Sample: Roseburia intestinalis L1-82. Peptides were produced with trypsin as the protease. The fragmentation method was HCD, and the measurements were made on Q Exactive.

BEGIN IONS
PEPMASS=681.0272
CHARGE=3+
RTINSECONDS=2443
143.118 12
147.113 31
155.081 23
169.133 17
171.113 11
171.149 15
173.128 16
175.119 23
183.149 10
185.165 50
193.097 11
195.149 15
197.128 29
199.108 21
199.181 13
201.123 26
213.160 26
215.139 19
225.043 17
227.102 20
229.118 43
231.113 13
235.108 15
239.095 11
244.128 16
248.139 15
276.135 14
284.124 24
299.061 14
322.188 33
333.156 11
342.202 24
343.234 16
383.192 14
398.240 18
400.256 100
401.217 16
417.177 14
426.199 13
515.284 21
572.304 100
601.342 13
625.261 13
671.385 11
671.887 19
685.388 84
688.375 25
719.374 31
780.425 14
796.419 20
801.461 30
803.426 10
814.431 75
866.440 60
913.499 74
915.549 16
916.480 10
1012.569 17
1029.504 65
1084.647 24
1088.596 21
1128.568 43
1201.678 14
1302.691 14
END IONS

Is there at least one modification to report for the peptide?
No modification to report.

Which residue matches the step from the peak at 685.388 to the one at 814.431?
Subtraction gives 129.043, which matches the residue mass of glutamate (E) (129.043).

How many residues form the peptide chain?
Residues: 19.

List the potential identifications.
KIGYAADFYVVEIGDGPVK (prob. 99%)

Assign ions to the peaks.
| m/z | ion |
|---|---|
| 147.113 | y1 |
| 343.234 | y3 |
| 400.256 | y4 |
| 515.284 | y5 |
| 572.304 | y6 |
| 685.388 | y7 |
| 814.431 | y8 |
| 913.499 | y9 |
| 1012.569 | y10 |
| 719.374 | b7 |
| 866.440 | b8 |
| 1029.504 | b9 |
| 1128.568 | b10 |
| 796.419 | y8-18 |
| 143.118 | int. IG-28 |
| 155.081 | int. GP |
| 169.133 | int. PV-28 |
| 171.113 | int. IG |
| 197.128 | int. PV |
| 201.123 | int. VE-28 |
| 229.118 | int. VE |
| 235.108 | int. YA |
| 342.202 | int. VEI |

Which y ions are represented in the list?
y1, y3, y4, y5, y6, y7, y8, y9 and y10.

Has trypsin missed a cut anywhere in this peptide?
1 in total, after K1.